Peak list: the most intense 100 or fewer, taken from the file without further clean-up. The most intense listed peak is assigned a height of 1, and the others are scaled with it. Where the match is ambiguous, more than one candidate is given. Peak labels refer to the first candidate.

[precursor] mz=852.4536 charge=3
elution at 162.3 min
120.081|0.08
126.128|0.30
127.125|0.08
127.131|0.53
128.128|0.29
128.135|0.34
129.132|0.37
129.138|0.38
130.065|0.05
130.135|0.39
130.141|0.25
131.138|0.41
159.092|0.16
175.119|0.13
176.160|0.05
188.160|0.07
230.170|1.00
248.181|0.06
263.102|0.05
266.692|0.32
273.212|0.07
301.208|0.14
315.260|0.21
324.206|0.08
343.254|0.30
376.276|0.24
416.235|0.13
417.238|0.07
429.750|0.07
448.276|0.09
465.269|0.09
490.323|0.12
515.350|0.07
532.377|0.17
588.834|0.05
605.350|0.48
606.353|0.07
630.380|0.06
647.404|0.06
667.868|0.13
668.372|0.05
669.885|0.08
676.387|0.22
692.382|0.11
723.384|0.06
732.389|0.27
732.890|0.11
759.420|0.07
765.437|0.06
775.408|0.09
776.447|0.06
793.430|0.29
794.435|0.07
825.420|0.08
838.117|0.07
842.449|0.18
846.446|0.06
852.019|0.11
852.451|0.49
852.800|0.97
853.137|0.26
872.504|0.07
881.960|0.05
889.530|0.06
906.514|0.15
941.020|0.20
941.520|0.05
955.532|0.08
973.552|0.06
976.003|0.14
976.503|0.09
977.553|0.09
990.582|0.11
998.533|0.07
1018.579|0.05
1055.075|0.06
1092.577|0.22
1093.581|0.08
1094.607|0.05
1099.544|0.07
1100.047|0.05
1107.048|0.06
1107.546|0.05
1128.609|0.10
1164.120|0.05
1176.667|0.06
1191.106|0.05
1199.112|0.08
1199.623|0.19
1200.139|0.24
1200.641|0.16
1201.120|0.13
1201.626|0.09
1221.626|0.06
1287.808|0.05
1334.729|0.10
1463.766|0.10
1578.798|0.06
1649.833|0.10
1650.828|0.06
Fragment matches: 376.276 [y1], 532.377 [y2], 266.692 [y2^2], 647.404 [y3], 324.206 [y3^2], 776.447 [y4], 889.530 [y5], 990.582 [y6], 1176.667 [y7], 588.834 [y7^2], 1334.729 [y9], 667.868 [y9^2], 1463.766 [y10], 732.389 [y10^2], 1578.798 [y11], 1649.833 [y12], 825.420 [y12^2], 881.960 [y13^2], 976.003 [y15^2], 1107.048 [y17^2], 343.254 [b1], 490.323 [b2], 605.350 [b3], 692.382 [b4], 793.430 [b5], 906.514 [b6], 977.553 [b7], 1092.577 [b8], 1221.626 [b9], 515.350 [y2-NH3], 630.380 [y3-NH3], 759.420 [y4-NH3], 872.504 [y5-NH3], 973.552 [y6-NH3], 723.384 [y10-H2O^2], 315.260 [a1], 765.437 [a5], 846.446 [precursor-H2O^3], 852.451 [precursor^3], 263.102 [internal FD], 120.081 [Imm-F], 159.092 [Imm-W], 230.170 [cleaved tag], 126.128 [reporter], 127.125 [reporter], 127.131 [reporter], 128.128 [reporter], 128.135 [reporter], 129.132 [reporter], 129.138 [reporter], 130.135 [reporter], 130.141 [reporter], 131.138 [reporter], 606.353 [b3+i], 668.372 [y9^2+i], 732.890 [y10^2+i], 794.435 [b5+i], 976.503 [y15^2+i], 1093.581 [b8+i], 1107.546 [y17^2+i], 1650.828 [y12+i]
Plausible peptides:
- (+229.16)-LFDSTIADEGTWTLEDRK(+229.16) (0.99)
Modified residues: a TMT 6/10/11-plex tag on the N-terminus and a TMT 6/10/11-plex tag on K18
Formula: C108[13C]8H181N25[15N]2O37
Theoretical neutral mass: 2554.3321 Da
Mass error: +2.7 ppm
Bond coverage: 16 of 17
Source protein: NudC domain-containing protein 2 (NUDCD2, Q8WVJ2)
Residues: 66-83
Protein's organism: Homo sapiens
Residues whose order the peaks leave open: G10-T11
Likely also present: (+229.16)-AFIDVTAAAENIRLPNAGTQVR/3 at m/z 852.81, with 175.119 [y1], 448.276 [b2], 676.387 [b4], 842.449 [y8], 955.532 [y9], 1018.579 [b8]

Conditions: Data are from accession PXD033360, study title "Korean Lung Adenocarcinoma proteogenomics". Source species: Homo sapiens. Enzyme used for proteolysis: trypsin. Acquisition: HCD on Q Exactive.